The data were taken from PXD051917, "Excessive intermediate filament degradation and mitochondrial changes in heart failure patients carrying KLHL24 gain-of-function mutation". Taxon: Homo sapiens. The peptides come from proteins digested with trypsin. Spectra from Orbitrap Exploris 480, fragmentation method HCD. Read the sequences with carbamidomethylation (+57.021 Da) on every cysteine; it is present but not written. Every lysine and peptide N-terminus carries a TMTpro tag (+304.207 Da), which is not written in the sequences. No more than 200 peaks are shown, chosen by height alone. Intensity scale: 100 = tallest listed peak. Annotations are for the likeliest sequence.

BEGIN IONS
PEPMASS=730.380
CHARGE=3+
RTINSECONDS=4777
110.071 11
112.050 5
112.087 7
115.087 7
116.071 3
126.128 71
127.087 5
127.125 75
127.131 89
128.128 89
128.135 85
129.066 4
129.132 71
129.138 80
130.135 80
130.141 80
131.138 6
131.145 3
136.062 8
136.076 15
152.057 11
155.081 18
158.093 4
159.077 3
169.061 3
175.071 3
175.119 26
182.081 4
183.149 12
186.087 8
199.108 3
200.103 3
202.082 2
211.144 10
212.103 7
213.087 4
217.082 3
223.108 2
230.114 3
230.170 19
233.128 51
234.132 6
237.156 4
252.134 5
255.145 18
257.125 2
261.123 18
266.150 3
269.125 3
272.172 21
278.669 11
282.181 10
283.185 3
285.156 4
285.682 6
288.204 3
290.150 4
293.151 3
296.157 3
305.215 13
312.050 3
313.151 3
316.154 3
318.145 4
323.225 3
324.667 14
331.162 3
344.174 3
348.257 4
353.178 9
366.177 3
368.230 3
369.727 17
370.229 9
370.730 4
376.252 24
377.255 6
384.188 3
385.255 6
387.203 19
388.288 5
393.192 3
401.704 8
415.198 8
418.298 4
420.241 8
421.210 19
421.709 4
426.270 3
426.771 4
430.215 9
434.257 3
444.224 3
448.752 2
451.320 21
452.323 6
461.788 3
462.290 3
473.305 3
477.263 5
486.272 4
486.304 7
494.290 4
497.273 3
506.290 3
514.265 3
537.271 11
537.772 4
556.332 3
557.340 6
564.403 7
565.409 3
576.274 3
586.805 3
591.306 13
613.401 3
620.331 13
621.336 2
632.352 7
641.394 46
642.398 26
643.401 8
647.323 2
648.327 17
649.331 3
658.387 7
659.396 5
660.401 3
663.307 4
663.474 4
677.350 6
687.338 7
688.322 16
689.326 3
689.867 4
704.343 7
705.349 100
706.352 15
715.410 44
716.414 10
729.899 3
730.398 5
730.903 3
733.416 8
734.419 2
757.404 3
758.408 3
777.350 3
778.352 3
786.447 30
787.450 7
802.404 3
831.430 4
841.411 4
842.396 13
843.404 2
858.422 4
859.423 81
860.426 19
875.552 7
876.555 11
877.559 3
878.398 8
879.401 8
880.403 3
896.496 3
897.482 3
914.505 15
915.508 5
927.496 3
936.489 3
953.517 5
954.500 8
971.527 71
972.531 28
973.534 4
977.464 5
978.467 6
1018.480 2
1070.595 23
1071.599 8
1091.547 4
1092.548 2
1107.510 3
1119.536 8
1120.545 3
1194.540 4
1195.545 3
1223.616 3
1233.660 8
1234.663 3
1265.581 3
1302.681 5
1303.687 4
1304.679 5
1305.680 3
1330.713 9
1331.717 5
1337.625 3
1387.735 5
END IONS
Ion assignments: 175.119 is y1 +R; 272.172 is y2 +P; 385.255 is y3 +L; 486.304 is y4 +T; 557.340 is y5 +A; 658.387 is y6 +T; 715.410 is y7 +G; 786.447 is y8 +A; 914.505 is y9 +Q; 971.527 is y10 +G; 486.272 is y10^2; 1070.595 is y11 +V; 1233.660 is y12 +Y; 1330.713 is y13 +P; 1387.735 is y14 +G; 420.241 is b1 +N(deam); 477.263 is b2 +G; 591.306 is b3 +N; 648.327 is b4 +G; 705.349 is b5 +G; 802.404 is b6 +P; 859.423 is b7 +G; 1119.536 is b9 +PY; 158.093 is y1-NH3; 255.145 is y2-NH3; 368.230 is y3-NH3; 896.496 is y9-H2O; 897.482 is y9-NH3; 448.752 is y9-H2O^2; 953.517 is y10-H2O; 954.500 is y10-NH3; 687.338 is b5-H2O; 688.322 is b5-NH3; 841.411 is b7-H2O; 842.396 is b7-NH3; 620.331 is a4; 677.350 is a5; 831.430 is a7; 1091.547 is a9; 127.087 is int(GP-CO); 129.066 is int(AG); 155.081 is int(GP); 159.077 is int(GT); 183.149 is int(LP-CO); 186.087 is int(GQ); 200.103 is int(QA); 211.144 is int(LP); 212.103 is int(GGP); 230.114 is int(AGT); 233.128 is int(PY-CO); 252.134 is int(PGP); 257.125 is int(GQA); 261.123 is int(PY); 269.125 is int(GGPG); 285.156 is int(VGQ); 318.145 is int(GPY); 331.162 is int(GTAT); 415.198 is int(PGPY); 514.265 is int(PGPYV); 112.087 is immonium R-NH3; 136.076 is immonium Y; 305.215 is whole tag; 126.128 is tag reporter; 127.125 is tag reporter; 127.131 is tag reporter; 128.128 is tag reporter; 128.135 is tag reporter; 129.132 is tag reporter; 129.138 is tag reporter; 130.135 is tag reporter; 130.141 is tag reporter; 131.138 is tag reporter; 131.145 is tag reporter; 234.132 is int(PY-CO)+i; 621.336 is a4+i; 649.331 is b4+i; 689.326 is b5-NH3+i; 706.352 is b5+i; 716.414 is y7+i; 787.450 is y8+i; 843.404 is b7-NH3+i; 860.426 is b7+i; 915.508 is y9+i; 972.531 is y10+i; 973.534 is y10+2i; 1071.599 is y11+i; 1092.548 is a9+i; 1120.545 is b9+i; 1234.663 is y12+i; 1331.717 is y13+i
ID: N(deam)GNGGPGPYVGQAGTATLPR - very high, 98%
Modifications: deamidation on N1; Intensity explained: 72%; Order not shown by the fragments: none